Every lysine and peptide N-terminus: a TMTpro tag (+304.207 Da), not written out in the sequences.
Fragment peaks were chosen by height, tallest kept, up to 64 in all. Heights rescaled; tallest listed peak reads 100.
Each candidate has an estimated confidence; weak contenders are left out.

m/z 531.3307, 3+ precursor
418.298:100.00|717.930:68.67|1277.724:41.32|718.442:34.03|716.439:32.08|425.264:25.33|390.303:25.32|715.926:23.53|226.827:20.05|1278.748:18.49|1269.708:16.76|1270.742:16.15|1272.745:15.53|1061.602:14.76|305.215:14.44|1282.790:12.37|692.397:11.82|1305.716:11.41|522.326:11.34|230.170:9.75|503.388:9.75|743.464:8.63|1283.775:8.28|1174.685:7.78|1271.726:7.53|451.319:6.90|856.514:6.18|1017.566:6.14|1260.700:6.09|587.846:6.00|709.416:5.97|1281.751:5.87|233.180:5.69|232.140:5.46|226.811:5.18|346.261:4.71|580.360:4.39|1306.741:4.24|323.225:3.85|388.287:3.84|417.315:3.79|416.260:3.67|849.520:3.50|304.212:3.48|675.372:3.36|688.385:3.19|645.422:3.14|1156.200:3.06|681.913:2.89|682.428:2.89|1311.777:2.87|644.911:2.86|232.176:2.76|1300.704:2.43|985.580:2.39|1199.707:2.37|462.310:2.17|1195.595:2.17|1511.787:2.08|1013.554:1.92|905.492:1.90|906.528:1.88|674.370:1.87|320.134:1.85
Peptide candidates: {"ILPDQNKR": "good"}
Modifications: only the fixed ones
Calculated mass: 1590.9703 Da
Error: +0.0 ppm
Bond coverage: 4 of 7
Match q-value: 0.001
Protein match: Uncharacterized protein (Bd3262, Q6MIA4)
Location: 125-132
Fragment matches:
m/z 304.21: y2^2
m/z 305.22: intact tag
m/z 390.30: a1
m/z 418.30: b1
m/z 425.26: y4^2
m/z 503.39: a2
m/z 587.85: y7^2
m/z 743.46: b4
m/z 849.52: y4
m/z 1061.60: y6
m/z 1174.69: y7

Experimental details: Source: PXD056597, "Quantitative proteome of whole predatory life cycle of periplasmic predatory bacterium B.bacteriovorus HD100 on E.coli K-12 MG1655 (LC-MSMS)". Taxonomy: Bdellovibrio bacteriovorus HD100. The sample: strain: HD100 and K-12 MG1655; material: cell pellet; genotype: wild type; medium: Ca/HEPES buffer. Cleavage enzyme: trypsin. The peptides were measured on Orbitrap Fusion Lumos.